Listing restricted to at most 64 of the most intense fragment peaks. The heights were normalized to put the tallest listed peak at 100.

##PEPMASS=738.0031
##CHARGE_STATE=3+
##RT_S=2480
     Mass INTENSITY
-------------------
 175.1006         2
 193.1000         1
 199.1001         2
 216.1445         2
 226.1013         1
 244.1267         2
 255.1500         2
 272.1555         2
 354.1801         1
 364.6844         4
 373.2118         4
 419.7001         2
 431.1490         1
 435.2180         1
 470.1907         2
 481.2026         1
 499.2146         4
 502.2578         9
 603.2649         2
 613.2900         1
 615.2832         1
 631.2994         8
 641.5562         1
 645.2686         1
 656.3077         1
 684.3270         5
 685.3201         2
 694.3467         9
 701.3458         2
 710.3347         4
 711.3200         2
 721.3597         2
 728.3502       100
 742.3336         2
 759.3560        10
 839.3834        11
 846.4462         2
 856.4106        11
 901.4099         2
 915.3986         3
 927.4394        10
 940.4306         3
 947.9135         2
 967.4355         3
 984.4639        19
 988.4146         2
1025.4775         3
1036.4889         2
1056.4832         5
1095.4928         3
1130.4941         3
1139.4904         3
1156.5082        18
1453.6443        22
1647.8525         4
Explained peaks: y3 = 373.2118, y4 = 502.2578, y5 = 631.2994, y6 = 728.3502, y9 = 984.4639, y11 = 1156.5082, y14 = 1453.6443, b2 = 244.1267, b7 = 759.3560, b8 = 856.4106, b9 = 927.4394, b10 = 1056.4832, y5-18 = 613.2900, y6-18 = 710.3347, y6-17 = 711.3200, y9-17 = 967.4355, y11-17 = 1139.4904, b5-17 = 499.2146, b7-17 = 742.3336, b8-17 = 839.3834, b8-18(2+) = 419.7001, b11-18 = 1095.4928
ID: (cam)-VSQGSKDPAEGDGAQPEETPR 40%
Observed mass: 2210.987 Da

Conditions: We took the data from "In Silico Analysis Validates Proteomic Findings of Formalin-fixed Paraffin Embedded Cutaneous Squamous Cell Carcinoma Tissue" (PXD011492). Taxonomy: Homo sapiens. Enzymatic digestion was performed using trypsin. Mass spectrometer used: LTQ Orbitrap.